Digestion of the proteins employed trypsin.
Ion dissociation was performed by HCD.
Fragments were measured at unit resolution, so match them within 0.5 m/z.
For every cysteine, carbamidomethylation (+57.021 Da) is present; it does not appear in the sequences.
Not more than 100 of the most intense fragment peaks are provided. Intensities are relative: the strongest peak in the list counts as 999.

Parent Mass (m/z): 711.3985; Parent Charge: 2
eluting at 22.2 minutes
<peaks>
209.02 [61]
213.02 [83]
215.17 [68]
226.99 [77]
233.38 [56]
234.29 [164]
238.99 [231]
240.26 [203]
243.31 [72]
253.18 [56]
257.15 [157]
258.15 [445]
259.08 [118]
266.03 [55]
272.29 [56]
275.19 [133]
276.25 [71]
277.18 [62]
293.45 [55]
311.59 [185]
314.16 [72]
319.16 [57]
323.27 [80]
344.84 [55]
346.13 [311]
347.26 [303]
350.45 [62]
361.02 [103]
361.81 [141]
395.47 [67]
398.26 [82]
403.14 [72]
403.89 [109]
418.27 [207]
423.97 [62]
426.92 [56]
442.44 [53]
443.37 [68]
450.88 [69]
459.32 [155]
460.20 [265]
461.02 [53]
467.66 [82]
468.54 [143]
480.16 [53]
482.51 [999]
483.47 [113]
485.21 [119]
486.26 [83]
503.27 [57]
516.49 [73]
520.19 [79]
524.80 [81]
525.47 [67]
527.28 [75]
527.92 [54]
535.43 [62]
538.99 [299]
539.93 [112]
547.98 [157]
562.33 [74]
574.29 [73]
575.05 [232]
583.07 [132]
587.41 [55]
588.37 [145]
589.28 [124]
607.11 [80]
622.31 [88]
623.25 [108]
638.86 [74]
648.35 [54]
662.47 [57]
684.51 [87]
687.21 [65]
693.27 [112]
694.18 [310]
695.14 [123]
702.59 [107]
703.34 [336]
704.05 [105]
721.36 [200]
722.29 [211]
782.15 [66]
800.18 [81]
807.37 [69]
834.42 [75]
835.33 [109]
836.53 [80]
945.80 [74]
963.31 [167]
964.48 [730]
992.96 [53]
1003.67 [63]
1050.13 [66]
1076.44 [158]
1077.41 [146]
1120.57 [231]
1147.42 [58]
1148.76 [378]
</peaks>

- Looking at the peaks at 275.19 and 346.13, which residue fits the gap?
  The distance between the peaks is 70.94, which fits the residue mass of alanine (A), 71.04.

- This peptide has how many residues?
  Residue count: 12.

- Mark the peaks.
  - 275.19: y2
- 346.13: y3
- 459.32: y4
- 588.37: y5
- 800.18: y7
- 485.21: b4
- 622.31: b5
- 721.36: b6
- 834.42: b7
- 963.31: b8
- 482.51: b8^2
- 1076.44: b9
- 1147.42: b10
- 257.15: y2-18
- 258.15: y2-17
- 702.59: precursor-18^2

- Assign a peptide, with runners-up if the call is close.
  VNDRHVIEIAQK
Conf.: 0.99
Competing matches: none

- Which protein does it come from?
  1-(5-phosphoribosyl)-5-[(5-phosphoribosylamino)methylideneamino] imidazole-4-carboxamide isomerase (hisA, O35006), residues 64 to 75.

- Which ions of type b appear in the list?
  b4, b5, b6, b7, b8, b9 and b10.